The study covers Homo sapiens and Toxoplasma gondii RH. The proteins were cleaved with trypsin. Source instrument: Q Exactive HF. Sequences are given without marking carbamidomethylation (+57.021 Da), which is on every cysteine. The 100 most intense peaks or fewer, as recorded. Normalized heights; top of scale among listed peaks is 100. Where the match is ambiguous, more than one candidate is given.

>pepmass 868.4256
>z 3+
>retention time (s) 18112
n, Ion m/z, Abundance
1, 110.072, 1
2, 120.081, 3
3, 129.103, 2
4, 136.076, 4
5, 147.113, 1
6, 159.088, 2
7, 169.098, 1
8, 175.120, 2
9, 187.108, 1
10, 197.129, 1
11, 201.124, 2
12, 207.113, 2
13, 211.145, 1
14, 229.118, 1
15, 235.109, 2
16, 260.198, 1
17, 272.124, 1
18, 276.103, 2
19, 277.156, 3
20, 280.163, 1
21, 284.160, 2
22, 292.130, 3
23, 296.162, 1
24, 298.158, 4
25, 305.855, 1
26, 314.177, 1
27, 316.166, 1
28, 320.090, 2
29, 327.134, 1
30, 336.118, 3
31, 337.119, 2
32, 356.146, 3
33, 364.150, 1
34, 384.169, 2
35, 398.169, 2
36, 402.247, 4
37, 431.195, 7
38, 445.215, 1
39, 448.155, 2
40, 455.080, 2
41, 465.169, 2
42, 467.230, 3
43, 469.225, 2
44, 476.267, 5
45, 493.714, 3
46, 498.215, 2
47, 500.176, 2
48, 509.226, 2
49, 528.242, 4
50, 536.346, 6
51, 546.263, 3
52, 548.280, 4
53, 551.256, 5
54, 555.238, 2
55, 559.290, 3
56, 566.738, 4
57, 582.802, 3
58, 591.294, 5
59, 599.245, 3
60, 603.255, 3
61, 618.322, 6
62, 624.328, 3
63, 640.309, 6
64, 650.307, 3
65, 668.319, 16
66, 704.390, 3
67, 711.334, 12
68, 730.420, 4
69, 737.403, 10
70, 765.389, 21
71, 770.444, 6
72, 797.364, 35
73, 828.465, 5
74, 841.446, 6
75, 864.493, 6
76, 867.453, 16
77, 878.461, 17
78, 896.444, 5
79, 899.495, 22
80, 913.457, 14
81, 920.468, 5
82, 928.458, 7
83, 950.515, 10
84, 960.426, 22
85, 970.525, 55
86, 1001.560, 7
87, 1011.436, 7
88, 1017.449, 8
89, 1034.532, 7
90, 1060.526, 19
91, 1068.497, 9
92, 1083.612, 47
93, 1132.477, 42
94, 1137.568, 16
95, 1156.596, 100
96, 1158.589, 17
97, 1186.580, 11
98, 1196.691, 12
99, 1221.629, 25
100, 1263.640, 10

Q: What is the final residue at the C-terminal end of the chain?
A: K, lysine.

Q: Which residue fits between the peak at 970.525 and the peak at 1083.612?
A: A gap of 113.087 fits leucine or isoleucine (L/I), residue mass 113.084.

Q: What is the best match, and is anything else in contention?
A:
  M[+15.9949]VHNGIEYGDM[+15.9949]QLIAEAYYLLK: 0.99

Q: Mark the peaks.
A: y1 147.113 | y2 260.198 | y4 536.346 | y6 770.444 | y7 899.495 | y8 970.525 | y9 1083.612 | y10 1196.691 | b3 384.169 | b4 498.215 | b5 555.238 | b6 668.319 | b7 797.364 | b8 960.426 | b9 1017.449 | b9^2+ 509.226 | b10 1132.477 | b10^2+ 566.738 | y1-H2O 129.103 | b6-H2O 650.307 | AEA internal 272.124 | GDM[+15.9949] internal 320.090 | YGD internal 336.118 | EAY internal 364.150 | Imm-H 110.072 | Imm-Y 136.076

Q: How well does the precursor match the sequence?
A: The error is +3.9 ppm relative to the theoretical m/z of 868.4222.

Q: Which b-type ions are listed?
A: b3, b4, b5, b6, b7, b8, b9 and b10.